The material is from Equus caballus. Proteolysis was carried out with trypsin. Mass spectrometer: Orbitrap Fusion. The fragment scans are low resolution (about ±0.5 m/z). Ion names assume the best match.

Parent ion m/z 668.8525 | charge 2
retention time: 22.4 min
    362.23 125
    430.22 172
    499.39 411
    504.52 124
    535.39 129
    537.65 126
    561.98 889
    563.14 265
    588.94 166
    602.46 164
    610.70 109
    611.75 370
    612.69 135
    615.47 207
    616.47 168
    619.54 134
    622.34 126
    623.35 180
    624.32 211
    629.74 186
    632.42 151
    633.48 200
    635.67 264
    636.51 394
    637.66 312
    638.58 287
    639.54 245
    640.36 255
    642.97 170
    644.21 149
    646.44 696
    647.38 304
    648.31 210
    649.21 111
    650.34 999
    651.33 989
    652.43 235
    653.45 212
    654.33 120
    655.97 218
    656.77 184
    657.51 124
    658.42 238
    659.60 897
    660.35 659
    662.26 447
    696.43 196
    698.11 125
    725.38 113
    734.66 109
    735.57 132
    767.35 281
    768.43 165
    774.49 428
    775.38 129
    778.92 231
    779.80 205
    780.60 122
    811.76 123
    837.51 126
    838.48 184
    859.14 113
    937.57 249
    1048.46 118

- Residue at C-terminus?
  Arginine (R)

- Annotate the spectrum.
  499.39	y4
646.44	y5 +F
774.49	y6 +K
937.57	y7 +Y
561.98	y9(2+) +NA
619.54	y10(2+) +D
838.48	b7
659.60	precursor-H2O(2+)
647.38	y5 iso1
775.38	y6 iso1

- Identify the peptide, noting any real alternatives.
  VDNAYKFPNLR, probability 99%

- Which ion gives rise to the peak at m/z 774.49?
  It is y6 at m/z 774.49: the last 6 residues (KFPNLR), charge 1+.